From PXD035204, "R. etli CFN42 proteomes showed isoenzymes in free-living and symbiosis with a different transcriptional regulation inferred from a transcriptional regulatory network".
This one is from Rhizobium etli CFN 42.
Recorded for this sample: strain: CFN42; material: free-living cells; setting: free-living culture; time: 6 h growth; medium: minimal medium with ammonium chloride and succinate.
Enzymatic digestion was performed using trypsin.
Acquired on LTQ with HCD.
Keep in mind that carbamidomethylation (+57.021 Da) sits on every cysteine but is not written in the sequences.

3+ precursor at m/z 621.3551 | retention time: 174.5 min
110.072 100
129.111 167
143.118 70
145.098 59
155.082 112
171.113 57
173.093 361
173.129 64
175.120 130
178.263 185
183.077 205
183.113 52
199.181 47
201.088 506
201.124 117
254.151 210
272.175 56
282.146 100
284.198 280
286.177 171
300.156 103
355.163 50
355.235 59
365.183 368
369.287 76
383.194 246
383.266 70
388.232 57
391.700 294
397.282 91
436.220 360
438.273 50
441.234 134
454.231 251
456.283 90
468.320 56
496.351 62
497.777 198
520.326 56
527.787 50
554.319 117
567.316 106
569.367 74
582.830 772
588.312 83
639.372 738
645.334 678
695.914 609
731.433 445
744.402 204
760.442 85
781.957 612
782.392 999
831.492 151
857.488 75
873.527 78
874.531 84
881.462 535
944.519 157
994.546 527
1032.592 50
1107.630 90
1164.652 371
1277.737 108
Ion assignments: 175.120 = y1 +R, 388.232 = y3 +NV, 588.312 = y5 +AE, 645.334 = y6 +G, 782.392 = y7 +H, 391.700 = y7²⁺, 881.462 = y8 +V, 441.234 = y8²⁺, 994.546 = y9 +L, 497.777 = y9²⁺, 1107.630 = y10 +I, 554.319 = y10²⁺, 1164.652 = y11 +G, 582.830 = y11²⁺, 1277.737 = y12 +L, 639.372 = y12²⁺, 695.914 = y13²⁺ +L, 731.433 = y14²⁺ +A, 781.957 = y15²⁺ +T, 831.492 = y16²⁺ +V, 201.088 = b2 +EA, 300.156 = b3 +V, 183.077 = b2-H2O, 282.146 = b3-H2O, 383.194 = b4-H2O, 454.231 = b5-H2O, 567.316 = b6-H2O, 173.093 = a2, 143.118 = internal AV-CO, 171.113 = internal AV, 173.129 = internal VT-CO, 183.113 = internal VT-H2O, 201.124 = internal VT, 284.198 = internal LLG, 286.177 = internal TAL, 355.235 = internal ALLG, 383.266 = internal GILV, 397.282 = internal LLGI, 110.072 = immonium H
Best hit: EAVTALLGILVHGAENVR
Est. probability: 99%
Chemical formula: C82H140N24O25
Calculated mass: 1861.0421 Da
Share of listed intensity explained: 79%
Bonds covered: 14 of 17
Protein match: Hypothetical conserved protein (RHE_CH00302, Q2KDG2)
Location: 222-239